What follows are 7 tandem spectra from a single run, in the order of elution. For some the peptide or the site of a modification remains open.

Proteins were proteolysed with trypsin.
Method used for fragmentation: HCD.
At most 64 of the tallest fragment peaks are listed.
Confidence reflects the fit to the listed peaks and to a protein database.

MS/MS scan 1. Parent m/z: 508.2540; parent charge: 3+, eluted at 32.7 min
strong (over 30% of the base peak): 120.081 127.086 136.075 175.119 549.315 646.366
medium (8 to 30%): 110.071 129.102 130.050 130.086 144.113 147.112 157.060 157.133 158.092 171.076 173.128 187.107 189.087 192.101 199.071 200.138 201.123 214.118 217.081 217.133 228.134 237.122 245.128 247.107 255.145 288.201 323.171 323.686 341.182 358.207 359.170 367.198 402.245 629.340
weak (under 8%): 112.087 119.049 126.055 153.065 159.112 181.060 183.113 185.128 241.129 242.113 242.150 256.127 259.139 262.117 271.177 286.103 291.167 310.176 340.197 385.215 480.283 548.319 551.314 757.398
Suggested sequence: [Carbamyl]-KSVSSESEPFNLR, probability 0.50; K[Carbamyl]SVSSESEPFNLR, probability 0.35
Measured neutral mass: 1521.740 Da
Ions assigned (top candidate): 175.12 (y(1)) | 288.20 (y(2)) | 402.25 (y(3)) | 549.32 (y(4)) | 646.37 (y(5)) | 323.69 (y(5)(2+)) | 259.14 (b(2)) | 358.21 (b(3)) | 158.09 (y(1)-NH3) | 271.18 (y(2)-NH3) | 385.22 (y(3)-NH3) | 629.34 (y(5)-NH3) | 757.40 (y(6)-H2O) | 241.13 (b(2)-H2O) | 242.11 (b(2)-NH3) | 340.20 (b(3)-H2O) | 341.18 (b(3)-NH3) | 214.12 (b(4)-H2O(2+)) | 144.11 (a(1)) | 359.17 (PFN internal) | 112.09 (imm R-NH3) | 120.08 (imm F)

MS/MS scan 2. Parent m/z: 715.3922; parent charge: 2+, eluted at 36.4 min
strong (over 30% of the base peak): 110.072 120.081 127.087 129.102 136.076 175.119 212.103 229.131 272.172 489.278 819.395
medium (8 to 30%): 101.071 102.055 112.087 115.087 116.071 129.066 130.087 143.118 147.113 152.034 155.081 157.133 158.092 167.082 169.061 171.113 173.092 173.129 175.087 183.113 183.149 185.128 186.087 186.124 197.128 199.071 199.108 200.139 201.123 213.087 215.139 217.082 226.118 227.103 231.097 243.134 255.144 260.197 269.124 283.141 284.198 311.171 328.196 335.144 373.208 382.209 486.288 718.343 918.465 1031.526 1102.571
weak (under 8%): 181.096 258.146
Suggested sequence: GK[Carbamyl]VALVTGGDSGIGR, probability 0.50; [Carbamyl]-GKVALVTGGDSGIGR, probability 0.35
Measured neutral mass: 1428.770 Da
Ions assigned (top candidate): 175.12 (y(1)) | 489.28 (y(5)) | 718.34 (y(8)) | 819.40 (y(9)) | 918.47 (y(10)) | 1102.57 (y(12)) | 229.13 (b(2)) | 328.20 (b(3)) | 158.09 (y(1)-NH3) | 212.10 (b(2)-NH3) | 311.17 (b(3)-NH3) | 382.21 (b(4)-NH3) | 258.15 (VTG internal) | 284.20 (VAL internal) | 112.09 (imm R-NH3)

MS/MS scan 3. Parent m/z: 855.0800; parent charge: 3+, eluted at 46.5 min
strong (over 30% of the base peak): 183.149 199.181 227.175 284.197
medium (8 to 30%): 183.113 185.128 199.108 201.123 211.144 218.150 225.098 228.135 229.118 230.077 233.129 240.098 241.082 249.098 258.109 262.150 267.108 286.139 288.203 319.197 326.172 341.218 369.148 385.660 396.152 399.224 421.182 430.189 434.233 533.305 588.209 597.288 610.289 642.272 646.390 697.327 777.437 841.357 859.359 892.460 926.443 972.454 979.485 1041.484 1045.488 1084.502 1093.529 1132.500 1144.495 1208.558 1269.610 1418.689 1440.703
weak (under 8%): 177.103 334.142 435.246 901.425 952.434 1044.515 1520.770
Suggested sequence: SHTDM[Oxidation]VTAIATPIDNSDMIVTASR picked at isotope +1, probability 0.99
Measured neutral mass: 2562.218 Da (M+1 peak)
Stretches of unproven order: S1-H2, T3-M5, V6-A8, A10-T11, P12-I13, T21-A22, S23-R24
Ions assigned: 262.15 (y(2)) | 434.23 (y(4)) | 533.31 (y(5)) | 646.39 (y(6)) | 777.44 (y(7)) | 892.46 (y(8)) | 979.49 (y(9)) | 1093.53 (y(10)) | 1208.56 (y(11)) | 1418.69 (y(13)) | 225.10 (b(2)) | 588.21 (b(5)) | 859.36 (b(8)) | 430.19 (b(8)(2+)) | 972.45 (b(9)) | 385.66 (b(7)-H2O(2+)) | 841.36 (b(8)-H2O) | 421.18 (b(8)-H2O(2+)) | 326.17 (PID internal) | 642.27 (PIDNSD internal)

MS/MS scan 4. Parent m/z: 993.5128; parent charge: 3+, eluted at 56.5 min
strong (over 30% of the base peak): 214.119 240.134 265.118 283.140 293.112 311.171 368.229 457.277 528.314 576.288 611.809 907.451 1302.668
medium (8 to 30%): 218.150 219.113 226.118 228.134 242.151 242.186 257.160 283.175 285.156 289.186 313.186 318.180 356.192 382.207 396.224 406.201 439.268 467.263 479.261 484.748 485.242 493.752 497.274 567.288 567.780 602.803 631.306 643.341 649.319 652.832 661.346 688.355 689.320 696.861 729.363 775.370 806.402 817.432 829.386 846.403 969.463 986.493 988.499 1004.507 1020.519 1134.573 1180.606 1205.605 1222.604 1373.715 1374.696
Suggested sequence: EYLKDPSK[Carbamyl]FAVAAAAAPANITYDAPAAAK, probability 0.90
Measured neutral mass: 2977.517 Da
Stretches of unproven order: E1-Y2, K4-D5, P6-K8, N19-I20, P25-A26, A28-K29
Ions assigned: 218.15 (y(2)) | 289.19 (y(3)) | 457.28 (y(5)) | 528.31 (y(6)) | 643.34 (y(7)) | 806.40 (y(8)) | 907.45 (y(9)) | 1134.57 (y(11)) | 1205.61 (y(12)) | 1302.67 (y(13)) | 1373.72 (y(14)) | 293.11 (b(2)) | 406.20 (b(3)) | 649.32 (b(5)) | 1004.51 (b(8)) | 576.29 (b(9)(2+)) | 1222.60 (b(10)) | 611.81 (b(10)(2+)) | 661.35 (b(11)(2+)) | 696.86 (b(12)(2+)) | 631.31 (b(5)-H2O) | 986.49 (b(8)-H2O) | 493.75 (b(8)-H2O(2+)) | 567.29 (b(9)-H2O(2+)) | 567.78 (b(9)-NH3(2+)) | 602.80 (b(10)-H2O(2+)) | 652.83 (b(11)-NH3(2+)) | 1374.70 (b(12)-H2O) | 688.36 (b(12)-NH3(2+)) | 265.12 (a(2)) | 214.12 (AAA internal) | 219.11 (FA internal) | 228.13 (NI internal) | 240.13 (AAP internal) | 242.15 (AVA internal) | 242.19 (LK internal) | 283.14 (PAN internal) | 285.16 (AAAA internal) | 311.17 (AAAP internal) | 313.19 (AVAA internal) | 318.18 (FAV internal) | 356.19 (PSK[Carbamyl] internal) | 396.22 (PANI internal) | 497.27 (PANIT internal)

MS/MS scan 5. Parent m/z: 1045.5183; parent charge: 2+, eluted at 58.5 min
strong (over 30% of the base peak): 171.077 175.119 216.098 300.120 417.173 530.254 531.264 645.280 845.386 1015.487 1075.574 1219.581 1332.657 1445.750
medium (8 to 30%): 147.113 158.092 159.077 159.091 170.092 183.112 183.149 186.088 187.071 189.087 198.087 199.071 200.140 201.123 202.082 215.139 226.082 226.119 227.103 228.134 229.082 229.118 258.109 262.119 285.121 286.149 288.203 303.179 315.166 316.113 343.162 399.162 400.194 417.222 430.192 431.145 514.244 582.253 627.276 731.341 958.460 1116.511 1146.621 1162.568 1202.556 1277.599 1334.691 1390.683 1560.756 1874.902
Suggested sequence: [Carbamidomethyl]-ASSNLDLLGFGINAENNQR, probability 0.70
Measured neutral mass: 2089.022 Da
Ions assigned: 175.12 (y(1)) | 303.18 (y(2)) | 417.22 (y(3)) | 531.26 (y(4)) | 731.34 (y(6)) | 845.39 (y(7)) | 958.46 (y(8)) | 1015.49 (y(9)) | 1162.57 (y(10)) | 1219.58 (y(11)) | 1332.66 (y(12)) | 1445.75 (y(13)) | 1560.76 (y(14)) | 1874.90 (y(17)) | 216.10 (b(2)) | 417.17 (b(4)) | 530.25 (b(5)) | 645.28 (b(6)) | 158.09 (y(1)-NH3) | 286.15 (y(2)-NH3) | 400.19 (y(3)-NH3) | 514.24 (y(4)-NH3) | 1202.56 (y(11)-NH3) | 198.09 (b(2)-H2O) | 285.12 (b(3)-H2O) | 399.16 (b(4)-H2O) | 627.28 (b(6)-H2O) | 186.09 (NA internal) | 200.14 (NL-CO internal) | 201.12 (LD-CO internal) | 202.08 (SN internal) | 228.13 (NL internal) | 229.12 (LD internal) | 262.12 (GFG internal) | 315.17 (SNL internal) | 343.16 (NLD internal) | 430.19 (SNLD internal)

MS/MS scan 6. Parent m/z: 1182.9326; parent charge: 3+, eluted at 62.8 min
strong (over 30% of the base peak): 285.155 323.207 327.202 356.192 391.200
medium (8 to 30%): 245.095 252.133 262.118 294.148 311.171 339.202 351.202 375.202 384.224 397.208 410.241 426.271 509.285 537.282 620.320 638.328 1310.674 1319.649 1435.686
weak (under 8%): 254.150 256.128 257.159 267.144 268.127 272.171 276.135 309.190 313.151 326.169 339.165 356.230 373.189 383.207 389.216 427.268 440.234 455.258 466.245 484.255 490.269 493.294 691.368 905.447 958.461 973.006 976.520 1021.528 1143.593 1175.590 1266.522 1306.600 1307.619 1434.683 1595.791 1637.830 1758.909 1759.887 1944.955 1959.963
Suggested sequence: NFLAGEEDN[Deamidated]VISQIQKPVKDLTFPGSAQEVDR picked at isotope +1, probability 0.35; NFLAGEEDNVISQIQ[Deamidated]KPVKDLTFPGSAQEVDR picked at isotope +1, probability 0.10; NFLAGEEDNVISQ[Deamidated]IQKPVKDLTFPGSAQEVDR picked at isotope +1, probability 0.10; NFLAGEEDNVISQIQKPVKDLTFPGSAQEVDR picked at isotope +2, probability 0.05
Measured neutral mass: 3545.776 Da (M+1 peak)
Ions assigned (top candidate): 389.22 (y(3)) | 958.46 (y(9)) | 1319.65 (y(12)) | 1434.68 (y(13)) | 1758.91 (y(16)) | 262.12 (b(2)) | 375.20 (b(3)) | 245.10 (b(2)-NH3) | 1435.69 (y(13)+i)

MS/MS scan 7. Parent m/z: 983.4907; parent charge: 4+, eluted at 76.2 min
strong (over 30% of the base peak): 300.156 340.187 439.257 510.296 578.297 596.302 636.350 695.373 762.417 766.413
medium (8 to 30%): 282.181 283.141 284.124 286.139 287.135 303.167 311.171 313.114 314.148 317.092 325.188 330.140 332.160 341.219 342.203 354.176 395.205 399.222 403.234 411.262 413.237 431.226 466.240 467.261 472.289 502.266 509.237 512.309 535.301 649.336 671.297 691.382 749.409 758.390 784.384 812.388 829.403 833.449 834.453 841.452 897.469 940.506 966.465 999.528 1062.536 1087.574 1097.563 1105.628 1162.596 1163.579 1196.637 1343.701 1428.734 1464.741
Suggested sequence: AGQPIEVAPSFVFLASNQC[Carbamidomethyl]SSYITGQVLHPN[Deamidated]GGTVVNA, probability 0.75
Measured neutral mass: 3929.934 Da
Ions assigned: 303.17 (y(3)) | 829.40 (y(9)) | 966.47 (y(10)) | 1464.74 (y(15)) | 354.18 (b(4)) | 467.26 (b(5)) | 596.30 (b(6)) | 695.37 (b(7)) | 766.41 (b(8)) | 1097.56 (b(11)) | 1196.64 (b(12)) | 1343.70 (b(13)) | 286.14 (y(3)-NH3) | 812.39 (y(9)-NH3) | 578.30 (b(6)-H2O) | 283.14 (GQP internal) | 287.14 (TGQ internal) | 300.16 (EVA internal) | 314.15 (PSF-H2O internal) | 330.14 (SNQ internal) | 332.16 (PSF internal) | 340.19 (PIE internal) | 341.22 (QVL internal) | 342.20 (IEV internal) | 413.24 (IEVA internal) | 439.26 (PIEV internal) | 510.30 (PIEVA internal) | 691.38 (PSFVFL internal)